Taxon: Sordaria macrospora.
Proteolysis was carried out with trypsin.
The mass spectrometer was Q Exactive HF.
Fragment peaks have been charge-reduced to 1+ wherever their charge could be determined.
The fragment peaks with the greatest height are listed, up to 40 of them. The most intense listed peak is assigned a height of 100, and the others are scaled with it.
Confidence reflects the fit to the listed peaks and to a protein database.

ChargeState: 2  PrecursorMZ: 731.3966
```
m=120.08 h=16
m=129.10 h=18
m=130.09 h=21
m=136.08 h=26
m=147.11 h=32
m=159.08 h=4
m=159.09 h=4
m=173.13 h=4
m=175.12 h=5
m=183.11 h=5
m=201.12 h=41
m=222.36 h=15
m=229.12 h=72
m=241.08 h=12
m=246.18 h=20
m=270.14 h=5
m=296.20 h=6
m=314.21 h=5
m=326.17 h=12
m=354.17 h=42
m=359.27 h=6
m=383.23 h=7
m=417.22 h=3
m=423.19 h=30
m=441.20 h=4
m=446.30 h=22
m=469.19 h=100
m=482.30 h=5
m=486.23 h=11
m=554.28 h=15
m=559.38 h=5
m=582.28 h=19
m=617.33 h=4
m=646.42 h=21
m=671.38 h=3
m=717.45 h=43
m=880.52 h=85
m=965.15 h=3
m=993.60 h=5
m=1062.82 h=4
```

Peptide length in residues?
Length: 13 residues.

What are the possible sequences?
[Gln->pyro-Glu]-QELDIYASISLVK - very high, 99%

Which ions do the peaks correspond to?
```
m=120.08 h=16 ?
m=129.10 h=18 y1-H2O
m=130.09 h=21 y1-NH3
m=136.08 h=26 imm(Y)
m=147.11 h=32 y1
m=159.08 h=4 int AS
m=159.09 h=4 ?
m=173.13 h=4 int SI-CO
m=175.12 h=5 ?
m=183.11 h=5 int SI-H2O
m=201.12 h=41 int SI
m=222.36 h=15 ?
m=229.12 h=72 int LD
m=241.08 h=12 b2
m=246.18 h=20 y2
m=270.14 h=5 ?
m=296.20 h=6 int ISL-H2O
m=314.21 h=5 int ISL
m=326.17 h=12 a3
m=354.17 h=42 b3
m=359.27 h=6 y3
m=383.23 h=7 ?
m=417.22 h=3 ?
m=423.19 h=30 ?
m=441.20 h=4 a4
m=446.30 h=22 y4
m=469.19 h=100 b4
m=482.30 h=5 ?
m=486.23 h=11 ?
m=554.28 h=15 a5
m=559.38 h=5 y5
m=582.28 h=19 b5
m=617.33 h=4 ?
m=646.42 h=21 y6
m=671.38 h=3 ?
m=717.45 h=43 y7
m=880.52 h=85 y8
m=965.15 h=3 ?
m=993.60 h=5 y9
m=1062.82 h=4 ?
```